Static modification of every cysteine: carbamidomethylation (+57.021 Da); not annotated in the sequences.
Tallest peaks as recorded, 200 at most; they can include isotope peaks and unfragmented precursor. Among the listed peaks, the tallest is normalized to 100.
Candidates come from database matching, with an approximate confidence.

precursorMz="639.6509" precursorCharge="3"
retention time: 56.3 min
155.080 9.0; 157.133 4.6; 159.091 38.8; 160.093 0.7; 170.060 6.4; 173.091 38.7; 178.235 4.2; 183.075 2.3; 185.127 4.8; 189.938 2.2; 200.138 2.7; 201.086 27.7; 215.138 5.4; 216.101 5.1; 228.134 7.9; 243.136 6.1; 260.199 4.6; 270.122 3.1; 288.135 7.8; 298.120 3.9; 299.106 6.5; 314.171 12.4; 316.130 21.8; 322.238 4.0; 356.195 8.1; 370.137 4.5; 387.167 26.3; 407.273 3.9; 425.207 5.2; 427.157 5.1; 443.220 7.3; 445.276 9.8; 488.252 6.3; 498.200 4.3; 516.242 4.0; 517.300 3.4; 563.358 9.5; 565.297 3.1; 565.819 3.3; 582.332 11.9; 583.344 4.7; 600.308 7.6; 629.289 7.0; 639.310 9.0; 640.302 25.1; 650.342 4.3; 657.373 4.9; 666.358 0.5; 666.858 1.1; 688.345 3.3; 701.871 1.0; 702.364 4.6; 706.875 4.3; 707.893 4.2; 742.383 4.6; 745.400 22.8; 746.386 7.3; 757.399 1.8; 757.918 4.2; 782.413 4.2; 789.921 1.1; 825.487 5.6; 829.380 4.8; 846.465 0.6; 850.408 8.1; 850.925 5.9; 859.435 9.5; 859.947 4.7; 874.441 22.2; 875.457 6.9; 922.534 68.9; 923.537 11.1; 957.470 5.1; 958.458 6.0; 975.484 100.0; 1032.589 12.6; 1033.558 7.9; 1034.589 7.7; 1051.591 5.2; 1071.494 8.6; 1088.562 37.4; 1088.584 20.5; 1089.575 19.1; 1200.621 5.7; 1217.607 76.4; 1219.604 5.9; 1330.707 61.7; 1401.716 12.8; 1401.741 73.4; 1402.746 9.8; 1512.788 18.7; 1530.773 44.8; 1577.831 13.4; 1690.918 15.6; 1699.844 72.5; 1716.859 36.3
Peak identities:
ion	m/z
y2 +LK	260.199
y4 +NA	445.276
y5 +H	582.332
y6 +Y	745.400
y7 +E	874.441
y8 +T	975.484
y8^2	488.252
y9 +I	1088.584
y10 +E	1217.607
y11 +L	1330.707
y12 +A	1401.741
y13 +E	1530.773
y14 +W	1716.859
b2 +AE	201.086
b3 +W	387.167
b7	829.380
y8-H2O	957.470
y8-NH3	958.458
y10-H2O^2	600.308
y13-H2O	1512.788
y14-NH3	1699.844
y14-NH3^2	850.408
b2-H2O	183.075
b4-H2O	498.200
a2	173.091
internal AL-CO	157.133
internal AL	185.127
internal IT	215.138
internal LE	243.136
internal EW-CO	288.135
internal EW-H2O	298.120
internal EAL	314.171
internal EW	316.130
Imm-W	159.091
Imm-W 13C	160.093
y12 13C	1402.746
Putative peptide: AEWEALEITEYHNALK
Match confidence: 0.99
Not ruled out: none
PTMs: none
Error: -0.4 ppm
Organism: Drosophila melanogaster

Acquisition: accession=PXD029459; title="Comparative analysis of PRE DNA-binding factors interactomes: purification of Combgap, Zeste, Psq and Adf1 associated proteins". The sample was taken from Drosophila melanogaster. Affinity purification coupled to mass spectrometry was used to identify proteins associated with four Polycomb Response Element DNA-binding factors (Combgap, Psq, Zeste and Adf1) in Drosophila. Nuclear extracts from S2 cells were immunoprecipitated with polyclonal antibodies against each factor or with non-immune rabbit IgG as a control, each in triplicate. Experimental condition: strain: S2 cells; material: nuclear extract; extract: immunoprecipitation eluate. Peptides were produced with trypsin as the protease. Source instrument: Orbitrap Fusion Lumos.